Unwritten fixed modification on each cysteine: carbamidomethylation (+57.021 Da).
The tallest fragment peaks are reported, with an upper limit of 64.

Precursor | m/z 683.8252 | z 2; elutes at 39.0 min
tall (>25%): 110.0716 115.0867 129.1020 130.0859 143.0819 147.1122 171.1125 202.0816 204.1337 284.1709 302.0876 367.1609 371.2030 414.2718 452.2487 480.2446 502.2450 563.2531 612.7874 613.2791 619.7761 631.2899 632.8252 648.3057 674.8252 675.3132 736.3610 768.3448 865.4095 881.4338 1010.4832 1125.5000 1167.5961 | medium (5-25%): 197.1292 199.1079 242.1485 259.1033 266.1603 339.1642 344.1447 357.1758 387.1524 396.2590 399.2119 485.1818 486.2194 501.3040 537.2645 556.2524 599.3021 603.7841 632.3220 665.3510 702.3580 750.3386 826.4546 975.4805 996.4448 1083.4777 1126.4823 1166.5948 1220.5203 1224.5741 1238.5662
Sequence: AAVDELHEMSHK
How sure: high
Calculated mass: 1365.6347 Da | Mass error: +0.8 ppm | Backbone bonds with an ion: 11 of 11 | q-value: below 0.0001 | Source protein: Chaperonin GroEL (groEL, A0A3Q8CLF6) | Position in protein: 125-136 | Species: Liquorilactobacillus hordei
Peak identities: immonium H at 110.07 | a2 at 115.09 | y1-H2O at 129.10 | y1-NH3 at 130.09 | b2 at 143.08 | y1 at 147.11 | int(AV) at 171.11 | b3 at 242.15 | y2-H2O at 266.16 | y2 at 284.17 | b4-H2O at 339.16 | int(VDE) at 344.14 | b4 at 357.18 | y3 at 371.20 | int(HEMS) at 485.18 | b5 at 486.22 | y4 at 502.25 | y9++ at 563.25 | b6 at 599.30 | y10-H2O++ at 603.78 | y10++ at 612.79 | y5-H2O at 613.28 | y5 at 631.29 | y11++ at 648.31 | parent-H2O++ at 674.83 | parent-NH3++ at 675.31 | b7 at 736.36 | y6-H2O at 750.34 | y6 at 768.34 | b8 at 865.41 | y7 at 881.43 | b9 at 996.44 | y8 at 1010.48 | b10 at 1083.48 | y9 at 1125.50 | b11 at 1220.52 | y10 at 1224.57

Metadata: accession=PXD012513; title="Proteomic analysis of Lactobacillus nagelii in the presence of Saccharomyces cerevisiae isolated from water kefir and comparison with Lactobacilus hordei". Sample details: organism: Liquorilactobacillus hordei; strain: TMW 1.1822; material: whole culture cells; treatment: none (single culture); time: 10 hour; medium: water kefir medium. The protease here was trypsin. The mass spectrometer used was Q Exactive HF, with HCD as the fragmentation method.